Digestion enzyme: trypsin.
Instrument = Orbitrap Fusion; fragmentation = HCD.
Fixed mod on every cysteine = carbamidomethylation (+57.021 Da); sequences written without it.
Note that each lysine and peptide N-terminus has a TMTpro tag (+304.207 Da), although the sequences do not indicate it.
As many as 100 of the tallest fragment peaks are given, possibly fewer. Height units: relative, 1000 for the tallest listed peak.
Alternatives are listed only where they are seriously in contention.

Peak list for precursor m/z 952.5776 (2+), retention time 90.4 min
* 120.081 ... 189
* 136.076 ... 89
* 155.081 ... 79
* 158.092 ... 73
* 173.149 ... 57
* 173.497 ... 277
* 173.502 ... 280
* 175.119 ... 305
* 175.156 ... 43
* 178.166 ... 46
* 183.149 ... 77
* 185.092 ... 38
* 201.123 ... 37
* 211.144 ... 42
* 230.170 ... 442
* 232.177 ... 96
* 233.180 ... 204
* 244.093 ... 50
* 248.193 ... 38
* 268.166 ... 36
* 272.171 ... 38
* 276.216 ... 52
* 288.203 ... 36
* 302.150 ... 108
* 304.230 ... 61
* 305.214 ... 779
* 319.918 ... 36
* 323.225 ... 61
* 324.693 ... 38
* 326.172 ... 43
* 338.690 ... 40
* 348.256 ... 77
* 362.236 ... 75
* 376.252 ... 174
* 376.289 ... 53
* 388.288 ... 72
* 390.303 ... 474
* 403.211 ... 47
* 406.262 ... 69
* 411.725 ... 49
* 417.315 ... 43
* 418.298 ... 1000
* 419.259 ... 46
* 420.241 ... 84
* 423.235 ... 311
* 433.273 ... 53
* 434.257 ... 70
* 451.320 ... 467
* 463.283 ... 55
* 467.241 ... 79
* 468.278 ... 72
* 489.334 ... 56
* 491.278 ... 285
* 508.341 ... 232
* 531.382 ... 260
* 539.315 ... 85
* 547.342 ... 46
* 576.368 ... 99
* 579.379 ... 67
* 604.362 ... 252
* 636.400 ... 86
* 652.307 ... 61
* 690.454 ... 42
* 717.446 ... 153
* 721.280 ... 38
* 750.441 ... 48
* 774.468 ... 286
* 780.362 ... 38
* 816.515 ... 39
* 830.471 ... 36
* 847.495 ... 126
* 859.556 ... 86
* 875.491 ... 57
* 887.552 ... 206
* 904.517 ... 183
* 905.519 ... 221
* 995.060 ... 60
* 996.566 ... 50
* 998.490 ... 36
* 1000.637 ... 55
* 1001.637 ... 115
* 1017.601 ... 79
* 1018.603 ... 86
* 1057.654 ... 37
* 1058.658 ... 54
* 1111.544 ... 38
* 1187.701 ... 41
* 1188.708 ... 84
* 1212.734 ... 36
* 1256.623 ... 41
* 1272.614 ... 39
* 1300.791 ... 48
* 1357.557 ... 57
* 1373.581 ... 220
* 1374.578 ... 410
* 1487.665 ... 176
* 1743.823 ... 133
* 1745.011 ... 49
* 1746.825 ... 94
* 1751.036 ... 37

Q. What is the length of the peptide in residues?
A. Number of residues: 14.

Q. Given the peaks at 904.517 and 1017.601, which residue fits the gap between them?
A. The gap equals 113.084 and corresponds to leucine or isoleucine (L/I), which has a residue mass of 113.084.

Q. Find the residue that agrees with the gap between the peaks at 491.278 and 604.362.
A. Taking the difference yields 113.084, in agreement with leucine or isoleucine (L/I), residue mass 113.084.

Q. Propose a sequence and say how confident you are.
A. GEILGLLGPNGAGK (99%)

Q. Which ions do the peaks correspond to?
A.
- 451.320: y1
- 508.341: y2
- 579.379: y3
- 636.400: y4
- 750.441: y5
- 847.495: y6
- 904.517: y7
- 1017.601: y8
- 1187.701: y10
- 1300.791: y11
- 362.236: b1
- 491.278: b2
- 604.362: b3
- 717.446: b4
- 774.468: b5
- 887.552: b6
- 1000.637: b7
- 1057.654: b8
- 830.471: y6-NH3
- 463.283: a2
- 576.368: a3
- 859.556: a6
- 268.166: internal LGP
- 305.214: cleaved tag
- 1018.603: y8 M+1

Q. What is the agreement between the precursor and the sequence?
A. Calculated m/z: 952.5767; error: +1.0 ppm.

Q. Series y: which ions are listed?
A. y1, y2, y3, y4, y5, y6, y7, y8, y10 and y11.

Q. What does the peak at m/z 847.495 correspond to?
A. m/z 847.495 is identified as y6, representing the last 6 residues (PNGAGK), charge 1+.

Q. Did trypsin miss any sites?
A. No.